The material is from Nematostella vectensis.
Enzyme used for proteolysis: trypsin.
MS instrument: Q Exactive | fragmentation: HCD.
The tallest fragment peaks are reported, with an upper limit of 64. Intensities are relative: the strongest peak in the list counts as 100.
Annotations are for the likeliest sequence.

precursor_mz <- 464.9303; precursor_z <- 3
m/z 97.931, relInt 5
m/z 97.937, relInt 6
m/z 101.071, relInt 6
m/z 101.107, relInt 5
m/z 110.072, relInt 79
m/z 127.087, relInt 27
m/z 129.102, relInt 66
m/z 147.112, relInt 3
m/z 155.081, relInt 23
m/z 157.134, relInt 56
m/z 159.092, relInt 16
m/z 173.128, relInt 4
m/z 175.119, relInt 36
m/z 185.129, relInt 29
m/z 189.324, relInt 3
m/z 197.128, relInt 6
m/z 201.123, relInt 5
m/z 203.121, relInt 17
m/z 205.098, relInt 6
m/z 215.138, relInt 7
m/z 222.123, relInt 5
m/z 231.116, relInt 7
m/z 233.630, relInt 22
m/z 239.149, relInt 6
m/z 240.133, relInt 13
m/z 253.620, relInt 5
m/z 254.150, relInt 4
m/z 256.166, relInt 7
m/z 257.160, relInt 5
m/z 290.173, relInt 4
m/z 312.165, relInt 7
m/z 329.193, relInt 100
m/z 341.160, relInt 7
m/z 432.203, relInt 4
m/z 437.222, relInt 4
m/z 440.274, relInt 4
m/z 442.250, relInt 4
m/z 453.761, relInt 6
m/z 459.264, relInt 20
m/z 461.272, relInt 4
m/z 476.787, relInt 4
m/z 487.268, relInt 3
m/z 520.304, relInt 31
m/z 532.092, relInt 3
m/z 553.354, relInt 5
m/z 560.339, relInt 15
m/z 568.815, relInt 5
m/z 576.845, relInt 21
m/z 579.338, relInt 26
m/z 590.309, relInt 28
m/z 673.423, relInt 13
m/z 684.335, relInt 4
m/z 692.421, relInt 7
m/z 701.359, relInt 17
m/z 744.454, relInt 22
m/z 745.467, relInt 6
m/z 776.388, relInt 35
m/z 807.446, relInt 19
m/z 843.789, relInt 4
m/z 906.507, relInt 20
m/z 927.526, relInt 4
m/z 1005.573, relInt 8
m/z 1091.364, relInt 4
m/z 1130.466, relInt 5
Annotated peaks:
y1 +R	175.119
y3 +PG	329.193
y4^2 +H	233.630
y5 +L	579.338
y5^2	290.173
y6 +I	692.421
y7 +D	807.446
y8 +V	906.507
y8^2	453.761
y9 +V	1005.573
y10^2 +M	568.815
b2 +KQ	257.160
b4 +MV	487.268
b6 +VD	701.359
b8 +IL	927.526
y3-17	312.165
b2-18	239.149
b2-17	240.133
b6-17	684.335
a1	101.107
internal-MV-28	203.121
internal-MV	231.116
immonium Q	101.071
immonium H	110.072
Plausible peptides:
1. KQMVVDILHPGR - confident, 99%
PTMs: none; Elemental formula: C61H105N19O16S; Theoretical neutral mass: 1391.7707 Da; Mass error: -1.2 ppm; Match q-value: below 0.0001; Species: Nematostella vectensis
Likely also present: GPWMQGVR [z=2] - b2 155.081, b3 341.160, y4 459.264, y5 590.309, y6 776.388